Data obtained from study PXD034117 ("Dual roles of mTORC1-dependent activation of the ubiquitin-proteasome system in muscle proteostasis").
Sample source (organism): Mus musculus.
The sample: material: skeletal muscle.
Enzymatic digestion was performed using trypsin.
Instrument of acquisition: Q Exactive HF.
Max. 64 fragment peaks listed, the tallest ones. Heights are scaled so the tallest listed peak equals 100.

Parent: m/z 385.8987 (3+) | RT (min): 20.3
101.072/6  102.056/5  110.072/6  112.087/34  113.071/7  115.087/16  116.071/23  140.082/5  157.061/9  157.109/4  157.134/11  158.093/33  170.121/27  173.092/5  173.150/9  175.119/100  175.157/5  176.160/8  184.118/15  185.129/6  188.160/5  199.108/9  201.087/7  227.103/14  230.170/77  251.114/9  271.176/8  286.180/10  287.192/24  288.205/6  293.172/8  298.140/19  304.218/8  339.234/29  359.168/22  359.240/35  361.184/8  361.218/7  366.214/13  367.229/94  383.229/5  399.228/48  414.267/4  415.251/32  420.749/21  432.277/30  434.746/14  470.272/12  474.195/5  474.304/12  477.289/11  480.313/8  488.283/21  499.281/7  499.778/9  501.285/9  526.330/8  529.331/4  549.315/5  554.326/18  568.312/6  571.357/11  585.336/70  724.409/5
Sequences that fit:
1. [TMT6plex]-GQRPEAIR (99%)
Modifications: a TMT 6/10/11-plex tag on the N-terminus; Formula: C46[13C]4H87N16[15N]O14; Monoisotopic mass: 1154.6723 Da; Share of listed intensity explained: 59%; Backbone bonds with an ion: 7 of 7; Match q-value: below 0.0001; Source protein: EH domain-containing protein 2 (Ehd2, Q8BH64); Residues: 12-19; Organism: Mus musculus; Residues whose order the peaks leave open: none
Assignments: 175.119 [y1] | 230.170 [whole tag] | 585.336 [y5] | 399.228 [b5(2+)] | 359.240 [y3] | 112.087 [imm R-NH3] | 158.093 [y1-NH3] | 415.251 [b2] | 287.192 [b1] | 488.283 [y4] | 298.140 [int PEA] | 554.326 [b3-NH3] | 434.746 [b6(2+)] | 227.103 [int PE] | 470.272 [y4-H2O] | 157.134 [int AI-CO] | 571.357 [b3] | 286.180 [b3(2+)] | 199.108 [int PE-CO] | 293.172 [y5(2+)] | 271.176 [y2-NH3] | 201.087 [int EA] | 101.072 [imm Q] | 568.312 [y5-NH3] | 288.205 [y2] | 185.129 [int AI] | 173.092 [int EA-CO] | 724.409 [y6-NH3] | 102.056 [imm E] | 157.109 [y1-H2O]